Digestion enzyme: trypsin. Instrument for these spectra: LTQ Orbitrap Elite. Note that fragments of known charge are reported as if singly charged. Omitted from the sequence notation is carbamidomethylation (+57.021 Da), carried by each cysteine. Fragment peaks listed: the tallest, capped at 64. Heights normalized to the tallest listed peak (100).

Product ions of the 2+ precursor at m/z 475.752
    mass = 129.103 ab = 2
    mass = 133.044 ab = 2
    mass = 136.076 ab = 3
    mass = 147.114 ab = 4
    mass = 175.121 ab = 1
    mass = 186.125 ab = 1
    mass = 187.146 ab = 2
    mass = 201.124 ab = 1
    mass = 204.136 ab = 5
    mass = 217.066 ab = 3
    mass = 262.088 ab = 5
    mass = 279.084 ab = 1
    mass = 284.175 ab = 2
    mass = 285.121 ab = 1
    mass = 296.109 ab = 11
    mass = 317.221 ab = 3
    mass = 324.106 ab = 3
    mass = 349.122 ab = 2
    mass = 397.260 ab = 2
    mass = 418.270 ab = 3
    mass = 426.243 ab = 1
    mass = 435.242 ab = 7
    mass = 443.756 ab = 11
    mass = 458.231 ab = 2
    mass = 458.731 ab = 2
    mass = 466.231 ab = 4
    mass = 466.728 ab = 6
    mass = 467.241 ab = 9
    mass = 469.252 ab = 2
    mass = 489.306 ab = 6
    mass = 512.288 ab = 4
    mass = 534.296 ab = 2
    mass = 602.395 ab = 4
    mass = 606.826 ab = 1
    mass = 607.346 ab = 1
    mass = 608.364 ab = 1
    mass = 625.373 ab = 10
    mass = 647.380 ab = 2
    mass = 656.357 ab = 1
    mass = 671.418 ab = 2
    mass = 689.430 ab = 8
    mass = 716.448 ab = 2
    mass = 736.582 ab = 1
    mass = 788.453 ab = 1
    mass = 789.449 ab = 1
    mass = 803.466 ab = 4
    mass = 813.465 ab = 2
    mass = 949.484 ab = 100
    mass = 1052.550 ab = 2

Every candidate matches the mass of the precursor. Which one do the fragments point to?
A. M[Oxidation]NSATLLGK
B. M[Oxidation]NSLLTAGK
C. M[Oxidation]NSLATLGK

It is C, M[Oxidation]NSLATLGK.

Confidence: 0.99
Ions assigned: y1-H2O (129.103); y1 (147.114); y2-H2O (186.125); y4-NH3^2+ (201.124); y2 (204.136); b2 (262.088); b3-CH4SO (285.121); y3 (317.221); b3 (349.122); y4 (418.270); precursor-CH4SO^2+ (443.756); precursor-NH3^2+ (467.241); y5 (489.306); y6 (602.395); y7-H2O (671.418); y7 (689.430); y8 (803.466)